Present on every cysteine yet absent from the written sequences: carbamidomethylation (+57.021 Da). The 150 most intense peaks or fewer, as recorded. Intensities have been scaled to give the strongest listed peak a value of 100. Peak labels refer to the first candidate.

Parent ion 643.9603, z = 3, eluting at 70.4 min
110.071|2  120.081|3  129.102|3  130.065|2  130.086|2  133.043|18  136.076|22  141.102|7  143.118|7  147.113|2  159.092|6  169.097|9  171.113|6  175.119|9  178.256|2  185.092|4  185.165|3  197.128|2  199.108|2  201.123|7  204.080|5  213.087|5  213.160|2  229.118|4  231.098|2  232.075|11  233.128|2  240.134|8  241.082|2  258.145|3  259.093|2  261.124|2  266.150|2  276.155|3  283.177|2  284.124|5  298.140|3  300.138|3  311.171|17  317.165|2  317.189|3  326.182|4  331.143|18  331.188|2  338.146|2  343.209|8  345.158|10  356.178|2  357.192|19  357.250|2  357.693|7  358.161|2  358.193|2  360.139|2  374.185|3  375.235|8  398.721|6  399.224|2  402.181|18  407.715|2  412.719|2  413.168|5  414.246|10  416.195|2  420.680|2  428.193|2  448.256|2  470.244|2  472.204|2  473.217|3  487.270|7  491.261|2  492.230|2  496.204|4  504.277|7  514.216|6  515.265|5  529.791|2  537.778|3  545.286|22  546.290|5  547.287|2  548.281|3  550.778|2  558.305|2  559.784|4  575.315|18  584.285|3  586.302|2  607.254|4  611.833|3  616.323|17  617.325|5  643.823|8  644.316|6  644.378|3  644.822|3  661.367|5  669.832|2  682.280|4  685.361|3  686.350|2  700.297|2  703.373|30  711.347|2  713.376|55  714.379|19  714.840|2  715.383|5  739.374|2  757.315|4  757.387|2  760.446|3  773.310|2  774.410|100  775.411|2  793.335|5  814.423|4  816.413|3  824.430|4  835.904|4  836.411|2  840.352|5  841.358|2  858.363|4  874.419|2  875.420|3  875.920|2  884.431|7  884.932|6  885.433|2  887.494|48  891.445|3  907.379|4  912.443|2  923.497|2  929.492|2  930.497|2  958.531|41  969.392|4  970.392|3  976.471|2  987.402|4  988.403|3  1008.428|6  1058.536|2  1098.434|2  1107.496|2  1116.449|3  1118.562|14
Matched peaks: [(175.12, "y1"), (343.21, "y3"), (414.25, "y4"), (545.29, "y5"), (616.32, "y6"), (713.38, "y7"), (357.19, "y7^2"), (814.42, "y8"), (407.72, "y8^2"), (213.09, "b2"), (284.12, "b3"), (413.17, "b4"), (514.22, "b5"), (700.30, "b6"), (757.32, "b7"), (858.36, "b8"), (987.40, "b9"), (1116.45, "b10"), (326.18, "y3-17"), (496.20, "b5-18"), (682.28, "b6-18"), (840.35, "b8-18"), (969.39, "b9-18"), (1098.43, "b10-18"), (185.09, "a2"), (240.13, "int APA"), (298.14, "int PAE"), (300.14, "int PAM"), (345.16, "int TWG"), (360.14, "int TEE"), (159.09, "immonium W"), (357.69, "y7^2 isotope"), (358.19, "y7^2 2nd isotope"), (546.29, "y5 isotope"), (617.33, "y6 isotope"), (714.38, "y7 isotope"), (715.38, "y7 2nd isotope"), (841.36, "b8-18 isotope"), (970.39, "b9-18 isotope"), (988.40, "b9 isotope")]
Possible identities:
* DPAETWGTEETPAMAPAR: 0.99
PTMs: none | Monoisotopic mass: 1928.8574 Da | Explained intensity: 31% | Cleavages seen: 15 of 17 | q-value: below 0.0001 | Source protein: Biogenesis of lysosome-related organelles complex 1 subunit 3 (Bloc1s3, Q5U5M8) | Species: Mus musculus | Neutral mass: 1928.859 Da | Order taken from the database: D1-P2, P16-A17
Probable second peptide in the scan: GLCAIAQAESLR/2 at m/z 644.84, with b2 171.11, b3 331.14, y3 375.24, b4 402.18, y4 504.28, b5 515.27, y5 575.32, b6 586.30, y6 703.37, y7 774.41, y8 887.49, y9 958.53, y10 1118.56

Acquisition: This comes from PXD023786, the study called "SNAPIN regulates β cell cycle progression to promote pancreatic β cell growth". Species sampled: Mus musculus. Protein digestion was performed with trypsin. Instrument: Orbitrap Fusion Lumos, HCD.